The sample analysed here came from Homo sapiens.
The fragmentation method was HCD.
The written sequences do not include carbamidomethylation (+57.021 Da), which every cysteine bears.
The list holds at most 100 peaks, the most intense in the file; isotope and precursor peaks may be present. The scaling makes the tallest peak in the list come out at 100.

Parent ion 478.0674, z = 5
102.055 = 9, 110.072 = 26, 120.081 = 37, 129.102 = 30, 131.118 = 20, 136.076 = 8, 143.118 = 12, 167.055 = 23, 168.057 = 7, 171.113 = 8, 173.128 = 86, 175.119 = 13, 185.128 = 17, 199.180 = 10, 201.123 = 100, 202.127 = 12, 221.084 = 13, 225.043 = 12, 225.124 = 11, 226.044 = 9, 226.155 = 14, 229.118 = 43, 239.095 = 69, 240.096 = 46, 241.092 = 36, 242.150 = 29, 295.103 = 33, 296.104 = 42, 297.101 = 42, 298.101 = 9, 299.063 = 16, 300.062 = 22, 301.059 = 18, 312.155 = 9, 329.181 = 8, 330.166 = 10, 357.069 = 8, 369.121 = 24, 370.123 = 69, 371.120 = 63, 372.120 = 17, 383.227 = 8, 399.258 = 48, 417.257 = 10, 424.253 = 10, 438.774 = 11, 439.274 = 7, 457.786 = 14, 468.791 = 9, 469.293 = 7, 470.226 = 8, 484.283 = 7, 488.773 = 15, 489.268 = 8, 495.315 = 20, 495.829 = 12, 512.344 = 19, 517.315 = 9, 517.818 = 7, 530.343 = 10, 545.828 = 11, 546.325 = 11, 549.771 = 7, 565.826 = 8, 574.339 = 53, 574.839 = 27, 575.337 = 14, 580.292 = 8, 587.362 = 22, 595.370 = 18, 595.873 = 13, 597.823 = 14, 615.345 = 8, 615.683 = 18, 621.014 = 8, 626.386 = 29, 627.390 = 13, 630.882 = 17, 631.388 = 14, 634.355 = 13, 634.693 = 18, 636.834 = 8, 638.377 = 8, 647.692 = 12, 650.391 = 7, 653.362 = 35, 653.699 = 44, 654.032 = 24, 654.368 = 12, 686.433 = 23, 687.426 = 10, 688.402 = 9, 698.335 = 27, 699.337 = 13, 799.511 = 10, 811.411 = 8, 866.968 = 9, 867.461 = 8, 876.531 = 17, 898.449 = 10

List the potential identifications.
* VETVPKEDLDLPNHLVGLKRN - 99%

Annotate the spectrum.
417.257: y3
530.343: y4
587.362: y5
686.433: y6
799.511: y7
468.791: y8^2
574.339: y10^2
383.227: y10^3
630.882: y11^2
688.402: y12^2
866.968: y15^2
621.014: y16^3
653.362: y17^3
229.118: b2
330.166: b3
898.449: b8
565.826: y10-NH3^2
312.155: b3-H2O
201.123: a2
470.226: int(PKED)
698.335: int(PKEDLD)
102.055: imm(E)
110.072: imm(H)
202.127: a2 isotope
469.293: y8^2 isotope
574.839: y10^2 isotope
575.337: y10^2 2nd isotope
631.388: y11^2 isotope
653.699: y17^3 isotope
654.032: y17^3 2nd isotope
654.368: y17^3 3rd isotope
699.337: int(PKEDLD) isotope

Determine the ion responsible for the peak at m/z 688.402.
m/z 688.402: y12^2, the last 12 residues (DLPNHLVGLKRN), charge 2+.

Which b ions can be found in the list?
b2, b3 and b8.

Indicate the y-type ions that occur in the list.
y3, y4, y5, y6, y7, y8, y10, y11, y12, y15, y16 and y17.